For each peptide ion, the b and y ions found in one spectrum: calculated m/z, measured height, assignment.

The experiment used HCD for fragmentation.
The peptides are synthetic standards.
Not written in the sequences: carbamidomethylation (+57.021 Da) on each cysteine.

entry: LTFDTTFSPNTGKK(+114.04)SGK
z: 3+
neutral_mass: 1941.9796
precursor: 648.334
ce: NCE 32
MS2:
(147.113;0.04) "y1";
(204.134;0.05) "y2";
(215.139;0.38) "b2";
(291.166;0.17) "y3";
(410.238;0.03) "y7²⁺";
(467.259;0.03) "y8²⁺";
(477.234;0.04) "b4";
(515.786;0.58) "y9²⁺";
(533.304;0.15) "y4";
(559.302;0.40) "y10²⁺";
(632.836;0.29) "y11²⁺";
(661.399;0.03) "y5";
(683.360;0.24) "y12²⁺";
(718.421;0.16) "y6";
(733.884;0.42) "y13²⁺";
(791.397;0.45) "y14²⁺";
(819.468;0.13) "y7";
(864.931;0.43) "y15²⁺";
(915.455;0.17) "y16²⁺";
(933.511;0.11) "y8";
(1030.564;1.00) "y9";
(1117.596;0.59) "y10";
(1264.664;0.19) "y11"

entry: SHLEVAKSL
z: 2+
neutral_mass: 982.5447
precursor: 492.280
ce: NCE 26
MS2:
(110.071;0.01) "immonium H";
(132.102;0.05) "y1";
(219.134;0.43) "y2";
(225.098;1.00) "b2";
(338.182;0.35) "b3";
(347.229;0.14) "y3";
(383.216;0.07) "b7²⁺";
(418.266;0.07) "y4";
(426.732;0.30) "b8²⁺";
(448.764;0.20) "y8²⁺";
(467.225;0.20) "b4";
(517.334;0.10) "y5";
(566.293;0.26) "b5";
(637.330;0.44) "b6";
(646.377;0.29) "y6";
(759.461;0.56) "y7";
(765.425;0.20) "b7";
(852.457;0.02) "b8"

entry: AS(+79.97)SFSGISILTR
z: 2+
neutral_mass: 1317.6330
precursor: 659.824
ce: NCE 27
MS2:
(175.119;0.06) "y1";
(239.043;0.05) "b2";
(276.167;0.14) "y2";
(389.251;0.23) "y3";
(423.756;0.01) "y8²⁺";
(473.143;0.01) "b4";
(497.290;0.04) "y9²⁺";
(502.335;0.15) "y4";
(589.367;1.00) "y5";
(702.451;0.24) "y6";
(759.472;0.77) "y7";
(846.504;0.95) "y8";
(993.573;0.21) "y9";
(1080.605;0.07) "y10"

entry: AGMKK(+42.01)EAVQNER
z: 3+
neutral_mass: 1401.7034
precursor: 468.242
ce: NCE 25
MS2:
(129.066;0.05) "b2";
(175.119;0.06) "y1";
(273.635;0.07) "y4²⁺";
(279.657;0.01) "b5²⁺";
(304.162;0.03) "y2";
(323.169;0.09) "y5²⁺";
(344.178;0.14) "b6²⁺";
(379.697;0.39) "b7²⁺";
(388.201;0.01) "b4";
(418.204;0.32) "y3";
(429.231;0.08) "b8²⁺";
(493.260;0.02) "b9²⁺";
(508.262;0.01) "y8²⁺";
(546.263;1.00) "y4";
(558.307;0.04) "b5";
(572.309;0.10) "y9²⁺";
(637.830;0.16) "y10²⁺";
(645.331;0.28) "y5";
(666.340;0.23) "y11²⁺";
(687.349;0.17) "b6";
(716.369;0.08) "y6";
(758.387;0.43) "b7";
(845.411;0.02) "y7";
(857.455;0.09) "b8";
(1015.517;0.02) "y8"

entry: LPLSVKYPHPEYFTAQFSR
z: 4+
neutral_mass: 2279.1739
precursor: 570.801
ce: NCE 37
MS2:
(175.119;0.34) "y1";
(205.113;0.04) "y3²⁺";
(211.144;0.46) "b2";
(262.151;0.38) "y2";
(269.143;0.02) "y4²⁺";
(304.661;0.01) "y5²⁺";
(324.228;0.08) "b3";
(409.219;1.00) "y3";
(411.260;0.10) "b4";
(421.236;0.02) "b11³⁺";
(510.329;0.04) "b5";
(518.303;0.06) "b9²⁺";
(537.278;0.89) "y4";
(566.829;0.02) "b10²⁺";
(608.315;0.52) "y5";
(631.351;0.24) "b11²⁺";
(638.424;0.04) "b6";
(709.363;0.18) "y6";
(712.882;0.19) "b12²⁺";
(786.417;0.05) "b13²⁺";
(801.487;0.06) "b7";
(836.940;0.02) "b14²⁺";
(856.431;0.03) "y7";
(1019.495;0.03) "y8";
(1035.599;0.13) "b9";
(1245.590;0.05) "y10"

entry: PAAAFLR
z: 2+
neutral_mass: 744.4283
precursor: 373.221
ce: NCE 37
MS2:
(169.097;0.55) "b2";
(175.119;0.80) "y1";
(240.134;0.12) "b3";
(288.203;0.12) "y2";
(311.171;0.03) "b4";
(435.271;0.14) "y3";
(506.309;0.24) "y4";
(577.346;0.69) "y5";
(648.383;1.00) "y6"

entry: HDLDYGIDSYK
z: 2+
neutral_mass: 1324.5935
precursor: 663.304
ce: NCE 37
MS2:
(147.113;0.41) "y1";
(253.093;1.00) "b2";
(310.176;0.25) "y2";
(351.148;0.02) "b6²⁺";
(366.177;0.13) "b3";
(397.208;0.37) "y3";
(481.204;0.36) "b4";
(512.235;0.30) "y4";
(625.319;0.05) "y5";
(644.267;0.14) "b5";
(682.341;0.17) "y6";
(701.289;0.41) "b6";
(814.373;0.09) "b7";
(845.404;0.21) "y7";
(929.400;0.14) "b8";
(960.431;0.10) "y8";
(1016.432;0.08) "b9";
(1073.515;0.14) "y9";
(1188.542;0.17) "y10"

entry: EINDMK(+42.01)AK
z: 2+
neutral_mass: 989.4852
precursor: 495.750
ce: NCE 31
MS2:
(147.113;0.17) "y1";
(218.150;0.28) "y2";
(243.134;0.09) "b2";
(374.687;0.03) "y6²⁺";
(388.255;0.42) "y3";
(431.229;0.03) "y7²⁺";
(519.296;0.46) "y4";
(634.323;0.47) "y5";
(748.366;1.00) "y6";
(861.450;0.01) "y7"

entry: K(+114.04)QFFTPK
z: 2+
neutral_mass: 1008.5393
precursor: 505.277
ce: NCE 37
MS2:
(147.113;0.21) "y1";
(244.166;1.00) "y2";
(345.213;0.21) "y3";
(371.204;0.06) "b2";
(492.282;0.06) "y4";
(518.272;0.08) "b3";
(639.350;0.30) "y5";
(665.341;0.04) "b4";
(766.388;0.08) "b5";
(767.409;0.17) "y6"

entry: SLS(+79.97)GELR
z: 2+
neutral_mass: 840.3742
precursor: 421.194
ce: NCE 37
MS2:
(175.119;0.70) "y1";
(201.123;0.12) "b2";
(288.203;1.00) "y2";
(417.246;0.23) "y3";
(474.267;0.43) "y4"

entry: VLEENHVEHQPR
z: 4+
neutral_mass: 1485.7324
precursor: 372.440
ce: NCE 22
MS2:
(175.119;0.01) "y1";
(213.160;0.09) "b2";
(269.148;0.04) "y4²⁺";
(272.172;0.13) "y2";
(339.506;0.03) "y8³⁺";
(382.520;0.03) "y9³⁺";
(383.204;0.07) "y6²⁺";
(400.230;0.09) "y3";
(425.534;0.44) "y10³⁺";
(451.733;0.07) "y7²⁺";
(463.229;1.00) "y11³⁺";
(508.755;0.11) "y8²⁺";
(537.289;0.05) "y4";
(573.276;0.43) "y9²⁺";
(637.797;0.41) "y10²⁺";
(666.332;0.05) "y5";
(765.400;0.03) "y6"

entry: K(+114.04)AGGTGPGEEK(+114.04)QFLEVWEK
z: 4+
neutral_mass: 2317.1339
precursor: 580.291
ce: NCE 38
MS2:
(147.113;0.37) "y1";
(276.155;0.42) "y2";
(314.182;0.23) "b2";
(371.204;0.35) "b3";
(428.225;0.16) "b4";
(462.235;0.94) "y3";
(529.273;0.29) "b5";
(561.303;0.53) "y4";
(586.294;0.74) "b6";
(620.799;0.09) "b11²⁺";
(684.829;0.10) "b12²⁺";
(690.346;1.00) "y5";
(740.369;0.17) "b8";
(758.363;0.06) "b13²⁺";
(803.430;0.51) "y6";
(869.411;0.11) "b9";
(950.498;0.33) "y7";
(998.454;0.12) "b10";
(1078.557;0.10) "y8"

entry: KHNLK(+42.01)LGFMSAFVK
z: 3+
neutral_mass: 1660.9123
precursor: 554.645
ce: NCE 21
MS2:
(147.113;0.09) "y1";
(266.161;0.04) "b2";
(332.200;0.70) "b5²⁺";
(341.683;0.04) "y6²⁺";
(388.742;0.91) "b6²⁺";
(415.217;0.11) "y7²⁺";
(417.253;0.43) "b7²⁺";
(443.728;0.07) "y8²⁺";
(464.287;0.04) "y4";
(490.787;0.62) "b8²⁺";
(500.270;0.14) "y9²⁺";
(551.319;0.40) "y5";
(556.308;0.28) "b9²⁺";
(585.323;0.15) "y10²⁺";
(641.865;0.04) "y11²⁺";
(663.394;0.21) "b5";
(682.359;0.56) "y6";
(708.876;0.15) "b12²⁺";
(758.411;0.05) "b13²⁺";
(767.416;0.05) "y13²⁺";
(776.478;0.12) "b6";
(829.428;0.31) "y7";
(833.499;0.11) "b7";
(886.449;1.00) "y8";
(980.568;0.12) "b8";
(999.533;0.38) "y9"

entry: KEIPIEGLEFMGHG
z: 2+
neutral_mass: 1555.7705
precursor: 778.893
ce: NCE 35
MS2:
(213.098;0.63) "y2";
(258.145;0.39) "b2";
(270.120;0.46) "y3";
(371.229;1.00) "b3";
(401.160;0.25) "y4";
(468.282;0.04) "b4";
(548.229;0.28) "y5";
(593.782;0.13) "y11²⁺";
(644.336;0.01) "b11²⁺";
(650.324;0.04) "y12²⁺";
(677.271;0.13) "y6";
(710.408;0.03) "b6";
(767.430;0.02) "b7";
(790.355;0.05) "y7";
(847.377;0.20) "y8";
(880.514;0.02) "b8";
(976.419;0.16) "y9";
(1009.556;0.02) "b9";
(1089.503;0.07) "y10";
(1156.625;0.01) "b10";
(1186.556;0.44) "y11";
(1299.640;0.03) "y12";
(1344.687;0.02) "b12"